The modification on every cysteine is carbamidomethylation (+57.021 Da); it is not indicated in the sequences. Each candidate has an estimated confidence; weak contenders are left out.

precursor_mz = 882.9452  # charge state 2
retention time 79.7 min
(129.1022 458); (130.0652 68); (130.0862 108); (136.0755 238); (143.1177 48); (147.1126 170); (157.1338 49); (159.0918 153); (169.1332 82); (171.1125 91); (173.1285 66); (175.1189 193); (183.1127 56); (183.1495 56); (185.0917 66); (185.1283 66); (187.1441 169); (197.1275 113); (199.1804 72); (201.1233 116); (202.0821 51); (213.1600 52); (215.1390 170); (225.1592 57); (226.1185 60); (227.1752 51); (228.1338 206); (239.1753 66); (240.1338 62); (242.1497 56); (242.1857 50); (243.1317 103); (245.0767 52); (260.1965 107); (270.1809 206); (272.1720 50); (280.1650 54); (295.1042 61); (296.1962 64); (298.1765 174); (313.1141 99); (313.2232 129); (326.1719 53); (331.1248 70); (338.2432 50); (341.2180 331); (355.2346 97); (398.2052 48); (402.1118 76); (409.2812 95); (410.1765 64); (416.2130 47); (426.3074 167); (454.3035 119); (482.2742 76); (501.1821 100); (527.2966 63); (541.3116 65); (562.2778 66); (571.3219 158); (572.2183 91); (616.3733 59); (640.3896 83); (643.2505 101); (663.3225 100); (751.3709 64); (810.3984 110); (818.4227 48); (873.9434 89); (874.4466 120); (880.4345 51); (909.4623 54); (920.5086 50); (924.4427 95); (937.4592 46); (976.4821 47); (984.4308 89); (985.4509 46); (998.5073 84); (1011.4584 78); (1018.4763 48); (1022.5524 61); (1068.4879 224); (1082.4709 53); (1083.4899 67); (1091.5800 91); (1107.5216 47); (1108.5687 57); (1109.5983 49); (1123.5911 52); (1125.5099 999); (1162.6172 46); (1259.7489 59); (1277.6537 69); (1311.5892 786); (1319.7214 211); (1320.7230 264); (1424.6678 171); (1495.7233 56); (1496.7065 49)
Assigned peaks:
m/z 175.1189: y1
m/z 562.2778: y4
m/z 663.3225: y5
m/z 810.3984: y6
m/z 924.4427: y7
m/z 1011.4584: y8
m/z 1068.4879: y9
m/z 1125.5099: y10
m/z 1311.5892: y11
m/z 1424.6678: y12
m/z 1495.7233: y13
m/z 171.1125: b2
m/z 270.1809: b3
m/z 341.2180: b4
m/z 454.3035: b5
m/z 640.3896: b6
m/z 143.1177: a2
m/z 242.1857: a3
m/z 313.2232: a4
m/z 426.3074: a5
m/z 873.9434: precursor-H2O++
m/z 874.4466: precursor-NH3++
m/z 202.0821: int(GGS)
m/z 228.1338: int(GVA)
m/z 159.0918: imm W
Leading candidate: LGVALWGGSNFTQQMR
How sure: very high, 99%
PTMs: none | Elemental formula: C78H121N23O22S | Precursor mass error: -1.1 ppm | Matched intensity: 42% | Bond coverage: 12 of 15 | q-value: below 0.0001 | Taxon: Nasonia vitripennis | Neutral mass: 1763.876 Da
Probably co-isolated: EGGSIPVTLTFQEVTGK (2+), giving y1 147.1126, b4 331.1248, y8 909.4623, y9 1022.5524, y10 1123.5911, y12 1319.7214

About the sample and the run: The sample derives from Nasonia vitripennis. Cleavage enzyme: trypsin. Acquisition instrument: Q Exactive HF.